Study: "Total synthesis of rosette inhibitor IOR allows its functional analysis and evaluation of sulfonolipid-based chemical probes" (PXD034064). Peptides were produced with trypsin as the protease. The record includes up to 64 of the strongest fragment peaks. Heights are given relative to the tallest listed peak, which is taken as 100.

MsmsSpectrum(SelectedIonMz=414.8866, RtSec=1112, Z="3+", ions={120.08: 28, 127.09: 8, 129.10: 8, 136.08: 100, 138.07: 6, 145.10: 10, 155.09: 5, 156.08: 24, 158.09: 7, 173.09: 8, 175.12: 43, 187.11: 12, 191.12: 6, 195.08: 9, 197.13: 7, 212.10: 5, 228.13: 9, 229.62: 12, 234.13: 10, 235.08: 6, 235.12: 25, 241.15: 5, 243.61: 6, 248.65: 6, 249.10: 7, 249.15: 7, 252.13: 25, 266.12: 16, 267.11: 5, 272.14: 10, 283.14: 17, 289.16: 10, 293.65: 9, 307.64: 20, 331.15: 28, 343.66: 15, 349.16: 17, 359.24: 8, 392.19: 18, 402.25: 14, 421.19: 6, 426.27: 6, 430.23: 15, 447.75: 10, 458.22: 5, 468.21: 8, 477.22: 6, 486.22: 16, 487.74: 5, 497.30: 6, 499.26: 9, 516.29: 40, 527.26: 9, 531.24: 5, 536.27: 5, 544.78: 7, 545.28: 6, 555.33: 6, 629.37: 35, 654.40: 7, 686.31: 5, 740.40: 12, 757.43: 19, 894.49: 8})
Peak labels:
y_1-NH3	158.09
y_1	175.12
internal PN	212.10
internal LN	228.13
b_2	235.12
b_4^2	243.61
internal HQ	266.12
y_2-NH3	272.14
y_2	289.16
b_5^2	307.64
b_3-H2O	331.15
b_3	349.16
y_3	402.25
y_7^2	447.75
a_4	458.22
b_4-H2O	468.21
internal PNHQ	477.22
b_4	486.22
y_4-NH3	499.26
y_4	516.29
y_9-NH3^2	544.78
y_5	629.37
y_6-NH3	740.40
y_6	757.43
y_7	894.49
Peptide: HPNHQLNLNR [high, 99%]
Modified residues: none | Molecular formula: C52H83N21O15 | Calculated monoisotopic mass: 1241.6378 Da | Precursor mass error: +0.2 ppm | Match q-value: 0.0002 | Protein: Eukaryotic translation initiation factor 3 subunit 7 (PTSG_05090, F2UAH9) | Species: Salpingoeca rosetta | Neutral mass: 1241.638 Da | Order not fixed by the main ion series: H1-P2